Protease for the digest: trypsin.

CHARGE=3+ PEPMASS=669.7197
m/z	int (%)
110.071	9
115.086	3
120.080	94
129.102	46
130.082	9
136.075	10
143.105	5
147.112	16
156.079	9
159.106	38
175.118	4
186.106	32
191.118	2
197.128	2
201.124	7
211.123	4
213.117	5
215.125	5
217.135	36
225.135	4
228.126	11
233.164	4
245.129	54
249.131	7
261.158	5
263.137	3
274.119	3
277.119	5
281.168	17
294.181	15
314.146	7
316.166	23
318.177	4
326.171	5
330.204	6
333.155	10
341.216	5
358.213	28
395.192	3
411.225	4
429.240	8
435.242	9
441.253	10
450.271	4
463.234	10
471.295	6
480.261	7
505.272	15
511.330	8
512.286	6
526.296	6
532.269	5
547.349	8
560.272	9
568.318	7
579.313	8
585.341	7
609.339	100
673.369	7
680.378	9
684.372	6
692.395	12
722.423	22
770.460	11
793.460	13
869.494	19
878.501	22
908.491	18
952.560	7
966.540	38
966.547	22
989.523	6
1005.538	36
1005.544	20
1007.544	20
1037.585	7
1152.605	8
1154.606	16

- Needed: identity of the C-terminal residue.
  Lysine [K].

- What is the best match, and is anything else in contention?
  GKPFILNLSAPFIPAFFK, 99%

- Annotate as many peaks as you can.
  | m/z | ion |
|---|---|
| 147.112 | y1 |
| 294.181 | y2 |
| 441.253 | y3 |
| 512.286 | y4 |
| 609.339 | y5 |
| 722.423 | y6 |
| 869.494 | y7 |
| 435.242 | y7^2 |
| 966.547 | y8 |
| 1037.585 | y9 |
| 770.460 | b7 |
| 129.102 | y1-H2O |
| 526.296 | b5-NH3 |
| 952.560 | b9-H2O |
| 316.166 | int APF |
| 341.216 | int ILN |
| 358.213 | int PFI |
| 463.234 | int PAFF |
| 471.295 | int PFIL |
| 585.341 | int PFILN |
| 673.369 | int PFIPAF |
| 120.080 | F immonium |

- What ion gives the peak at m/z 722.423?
  m/z: 722.423 | Ion: y6 | Description: the last 6 residues (IPAFFK), charge 1+

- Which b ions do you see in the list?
  b7.

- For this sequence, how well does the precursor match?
  The theoretical value, m/z 669.7204, yields a relative error of -1.0 ppm.